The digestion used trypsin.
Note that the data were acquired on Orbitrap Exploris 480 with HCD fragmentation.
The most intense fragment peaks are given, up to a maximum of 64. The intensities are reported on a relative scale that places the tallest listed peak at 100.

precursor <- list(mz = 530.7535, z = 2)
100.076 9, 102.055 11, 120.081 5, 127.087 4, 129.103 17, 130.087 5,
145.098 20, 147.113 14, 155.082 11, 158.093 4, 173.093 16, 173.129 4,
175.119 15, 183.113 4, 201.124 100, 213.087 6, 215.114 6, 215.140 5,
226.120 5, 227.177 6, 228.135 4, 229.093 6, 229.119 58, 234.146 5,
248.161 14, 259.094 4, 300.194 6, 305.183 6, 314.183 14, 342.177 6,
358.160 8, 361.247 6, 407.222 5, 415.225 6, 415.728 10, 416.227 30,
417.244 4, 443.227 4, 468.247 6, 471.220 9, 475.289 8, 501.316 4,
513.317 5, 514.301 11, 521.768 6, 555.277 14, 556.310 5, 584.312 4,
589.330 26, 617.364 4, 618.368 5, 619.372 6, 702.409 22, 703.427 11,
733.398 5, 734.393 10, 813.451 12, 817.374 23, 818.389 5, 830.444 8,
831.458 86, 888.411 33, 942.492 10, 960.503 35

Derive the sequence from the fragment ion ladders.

The uncharged mass of the precursor at m/z 530.7535 (2+) is 1059.492 Da.

The y ions, taken from the C-terminus, build up from water plus a proton (19.018):
y1 147.113: +128.095 = K
y2 234.146: +87.033 = S
y3 305.183: +71.037 = A
y4 468.247: +163.064 = Y
y5 555.277: +87.030 = S
y7 817.374: +262.097 = a gap that could be D + F, or M + M
y8 888.411: +71.037 = A
Beyond the last y ion, up to the whole peptide (MH+): 172.09 = a gap that could be A + T

From these steps alone: <gap 172.09>A<gap 262.097>SYASK.

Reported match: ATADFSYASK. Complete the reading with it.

AT accounts for the 172.09 gap (calc. 172.085).
DF accounts for the 262.097 gap (calc. 262.095).
The whole peptide comes to 1059.487 Da, against 1059.492 measured.

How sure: 0.99
Interpreted peaks: 888.411 y8, 817.374 y7, 145.098 a2, 129.103 y1-H2O, 173.093 b2, 147.113 y1, 555.277 y5, 155.082 b2-H2O, 468.247 y4, 305.183 y3, 130.087 y1-NH3, 226.120 b3-H2O, 120.081 Imm-F, 234.146 y2